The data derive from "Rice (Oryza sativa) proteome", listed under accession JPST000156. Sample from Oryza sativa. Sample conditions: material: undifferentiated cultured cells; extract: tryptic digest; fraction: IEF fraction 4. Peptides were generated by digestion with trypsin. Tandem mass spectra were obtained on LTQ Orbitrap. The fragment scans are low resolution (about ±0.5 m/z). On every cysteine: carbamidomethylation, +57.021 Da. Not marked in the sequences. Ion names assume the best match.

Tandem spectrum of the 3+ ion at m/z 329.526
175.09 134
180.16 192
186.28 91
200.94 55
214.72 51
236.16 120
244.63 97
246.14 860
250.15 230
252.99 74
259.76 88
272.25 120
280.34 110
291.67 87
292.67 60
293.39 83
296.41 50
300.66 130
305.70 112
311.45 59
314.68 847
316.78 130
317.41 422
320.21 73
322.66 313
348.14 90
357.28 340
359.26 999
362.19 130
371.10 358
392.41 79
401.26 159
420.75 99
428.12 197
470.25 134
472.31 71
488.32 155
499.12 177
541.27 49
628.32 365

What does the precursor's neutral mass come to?
Applying (m/z − 1.00728) × 3 yields 985.556 Da.

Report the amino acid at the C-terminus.
It is arginine (R).

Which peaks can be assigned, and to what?
175.09 → y_1 +R
246.14 → y_2 +A
359.26 → y_3 +L
180.16 → y_3^2+
488.32 → y_4 +E
244.63 → y_4^2+
280.34 → y_5^2+ +A
401.26 → y_7^2+ +IE
428.12 → b_4
214.72 → b_4^2+
250.15 → b_5^2+ +A
628.32 → b_6 +E
314.68 → b_6^2+
371.10 → b_7^2+ +L
470.25 → y_4-H2O
541.27 → y_5-H2O
305.70 → b_6-H2O^2+
362.19 → b_7-H2O^2+

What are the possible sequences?
GKIEAELAR - 0.99

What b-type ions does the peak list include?
b4, b5, b6 and b7.

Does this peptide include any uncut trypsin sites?
Count: 1. Location: after K2.

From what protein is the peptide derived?
14-3-3-like protein GF14-D (GF14D, Q2R2W2), residues 97 to 105.

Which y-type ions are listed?
y1, y2, y3, y4, y5 and y7.